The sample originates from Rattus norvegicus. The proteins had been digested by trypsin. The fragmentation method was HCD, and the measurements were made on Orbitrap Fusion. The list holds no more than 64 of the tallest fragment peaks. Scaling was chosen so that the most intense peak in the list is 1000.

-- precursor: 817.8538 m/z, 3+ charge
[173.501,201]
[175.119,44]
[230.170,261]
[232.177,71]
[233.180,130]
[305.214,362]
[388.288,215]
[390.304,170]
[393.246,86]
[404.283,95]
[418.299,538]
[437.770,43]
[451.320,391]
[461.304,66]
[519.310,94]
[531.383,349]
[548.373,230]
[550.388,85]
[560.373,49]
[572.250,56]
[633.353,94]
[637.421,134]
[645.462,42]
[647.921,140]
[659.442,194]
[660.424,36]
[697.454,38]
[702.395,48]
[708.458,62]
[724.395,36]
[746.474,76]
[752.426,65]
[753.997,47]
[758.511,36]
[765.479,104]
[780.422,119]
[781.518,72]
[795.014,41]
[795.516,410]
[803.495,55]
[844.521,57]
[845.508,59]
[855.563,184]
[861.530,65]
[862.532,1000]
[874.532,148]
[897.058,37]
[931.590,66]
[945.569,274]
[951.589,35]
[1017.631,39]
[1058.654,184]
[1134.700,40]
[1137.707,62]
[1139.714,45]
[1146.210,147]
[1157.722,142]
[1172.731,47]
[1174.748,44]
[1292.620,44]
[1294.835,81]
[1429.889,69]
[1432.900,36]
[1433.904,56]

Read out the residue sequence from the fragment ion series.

The precursor at m/z 817.8538 with charge 3+ has a neutral mass of 2450.540 Da.

y series, read from the C-terminus, starting from water plus a proton (19.018):
y1 451.320: +432.302 = K(+304.21)
y2 550.388: +99.068 = V
y3 637.421: +87.033 = S
y4 708.458: +71.037 = A
y5 765.479: +57.021 = G
y6 862.532: +97.053 = P
y7 1294.835: +432.303 = K(+304.21)
Taking the last y ion from MH+ leaves 1156.71 = residues not identified by this step

Here is the b series, read from the N-terminus and starting from a proton (1.007):
b1 418.299: +417.292 = L/I with the terminal +304.21
b2 531.383: +113.084 = L/I
b3 659.442: +128.059 = Q
b4 746.474: +87.032 = S
b5 803.495: +57.021 = G
b6 874.532: +71.037 = A
b7 945.569: +71.037 = A
b8 1058.654: +113.085 = L/I
b9 1157.722: +99.068 = V

Calculated mass 2450.541 Da; matched peptide (tmtpro)-LLQSGAALVK(tmtpro)PGASVK(tmtpro). The steps do not tell L from I, so the letters chosen there are not shown by the ladders.

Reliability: 99%
Fragment annotation: 305.214 = tag ion, 390.304 = a1, 418.299 = b1, 451.320 = y1, 531.383 = b2, 550.388 = y2, 637.421 = y3, 645.462 = internal-LVK(tmtpro), 647.921 = y7^2, 659.442 = b3, 697.454 = y8^2, 708.458 = y4, 746.474 = b4, 753.997 = y9^2, 765.479 = y5, 795.516 = b10^2, 803.495 = b5, 844.521 = y6-18, 845.508 = y6-17, 862.532 = y6, 874.532 = b6, 897.058 = y13^2, 945.569 = b7, 951.589 = b14^2, 1017.631 = y15^2, 1058.654 = b8, 1139.714 = b9-18, 1157.722 = b9, 1294.835 = y7